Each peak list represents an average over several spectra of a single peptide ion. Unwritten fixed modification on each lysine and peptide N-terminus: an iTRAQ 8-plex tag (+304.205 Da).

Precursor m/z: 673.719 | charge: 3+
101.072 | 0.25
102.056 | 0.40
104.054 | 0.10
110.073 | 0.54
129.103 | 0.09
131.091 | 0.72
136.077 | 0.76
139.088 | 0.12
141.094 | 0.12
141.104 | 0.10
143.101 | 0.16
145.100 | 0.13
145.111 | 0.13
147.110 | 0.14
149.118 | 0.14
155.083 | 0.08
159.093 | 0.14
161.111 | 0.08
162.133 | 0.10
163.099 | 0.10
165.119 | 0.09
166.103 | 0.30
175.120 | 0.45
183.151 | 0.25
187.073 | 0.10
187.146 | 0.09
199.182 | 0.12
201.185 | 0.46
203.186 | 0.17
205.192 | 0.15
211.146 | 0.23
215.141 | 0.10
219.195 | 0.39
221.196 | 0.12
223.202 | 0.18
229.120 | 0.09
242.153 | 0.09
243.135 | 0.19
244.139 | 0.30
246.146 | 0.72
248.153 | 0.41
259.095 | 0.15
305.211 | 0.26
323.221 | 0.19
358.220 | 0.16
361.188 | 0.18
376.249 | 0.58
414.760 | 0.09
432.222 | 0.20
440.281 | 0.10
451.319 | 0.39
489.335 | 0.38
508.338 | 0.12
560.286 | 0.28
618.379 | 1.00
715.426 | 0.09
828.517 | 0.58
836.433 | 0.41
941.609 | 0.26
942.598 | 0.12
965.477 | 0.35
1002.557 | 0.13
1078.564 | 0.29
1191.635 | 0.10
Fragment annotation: 101.072 -> imm Q, 102.056 -> imm E, 136.077 -> imm Y, 175.120 -> y1, 305.211 -> intact tag, 361.188 -> y3, 376.249 -> b1, 432.222 -> y4, 489.335 -> b2, 560.286 -> y5, 618.379 -> b3, 715.426 -> b4, 828.517 -> b5, 836.433 -> y7, 941.609 -> b6, 942.598 -> b6 iso1, 965.477 -> y8, 1078.564 -> y9, 1191.635 -> y10
Ranking:
  AIEPLLLEYLQAGER: confident
Modified residues: only the fixed ones | Calculated mass: 2018.1355 Da | Matched intensity: 44% | Cleavages seen: 12 of 14 | Source protein: Molybdenum cofactor guanylyltransferase (mobA, P32173) | Location: 141-155 | Species: Escherichia coli | Order not fixed by the main ion series: Y9-L10, G13-E14

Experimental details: organism=Escherichia coli. Fragmented by HCD.